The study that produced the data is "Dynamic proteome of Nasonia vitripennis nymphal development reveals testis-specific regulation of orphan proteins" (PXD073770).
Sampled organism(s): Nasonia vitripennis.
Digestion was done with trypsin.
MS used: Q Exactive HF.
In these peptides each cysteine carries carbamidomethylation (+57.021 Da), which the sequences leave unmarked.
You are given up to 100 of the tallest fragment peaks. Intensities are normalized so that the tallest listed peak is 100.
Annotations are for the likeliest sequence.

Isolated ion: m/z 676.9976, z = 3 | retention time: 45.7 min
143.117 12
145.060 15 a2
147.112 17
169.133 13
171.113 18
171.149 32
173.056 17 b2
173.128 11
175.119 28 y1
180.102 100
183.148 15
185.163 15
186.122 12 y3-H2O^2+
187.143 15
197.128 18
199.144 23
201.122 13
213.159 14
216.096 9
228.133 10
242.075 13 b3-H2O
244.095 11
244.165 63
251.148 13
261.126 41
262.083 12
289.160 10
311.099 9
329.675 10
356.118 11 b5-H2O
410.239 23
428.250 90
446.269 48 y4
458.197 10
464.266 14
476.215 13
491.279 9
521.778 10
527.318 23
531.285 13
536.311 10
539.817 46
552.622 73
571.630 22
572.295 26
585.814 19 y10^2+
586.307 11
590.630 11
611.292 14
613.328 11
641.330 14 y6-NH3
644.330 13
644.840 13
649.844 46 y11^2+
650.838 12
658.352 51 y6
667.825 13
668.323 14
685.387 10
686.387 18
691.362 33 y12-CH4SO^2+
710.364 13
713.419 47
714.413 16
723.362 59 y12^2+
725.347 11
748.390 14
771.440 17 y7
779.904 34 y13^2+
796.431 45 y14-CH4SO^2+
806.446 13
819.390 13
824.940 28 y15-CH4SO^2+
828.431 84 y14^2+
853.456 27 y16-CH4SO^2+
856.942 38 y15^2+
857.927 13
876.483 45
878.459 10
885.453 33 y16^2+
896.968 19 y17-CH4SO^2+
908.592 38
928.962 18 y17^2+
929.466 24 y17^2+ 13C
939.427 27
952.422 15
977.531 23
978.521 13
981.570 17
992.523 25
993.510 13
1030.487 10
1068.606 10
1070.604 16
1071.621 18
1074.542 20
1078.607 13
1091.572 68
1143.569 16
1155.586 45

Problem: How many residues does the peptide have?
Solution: Its length is 19 residues.

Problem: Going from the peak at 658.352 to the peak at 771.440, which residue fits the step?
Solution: The gap comes to 113.088. The residue that fits is leucine or isoleucine (L/I), residue mass 113.084.

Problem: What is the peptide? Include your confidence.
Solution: GDSGGPLM[Oxidation]QQDRLPDGTLR
Certainty: confident
Probably mixed in: IM[Oxidation]NTYSVVPSPK (2+), giving 147.112: y1, 244.165: y2, 261.126: b2, 428.250: y4, 476.215: b4, 527.318: y5, 713.419: y7, 876.483: y8, 977.531: y9, 1091.572: y10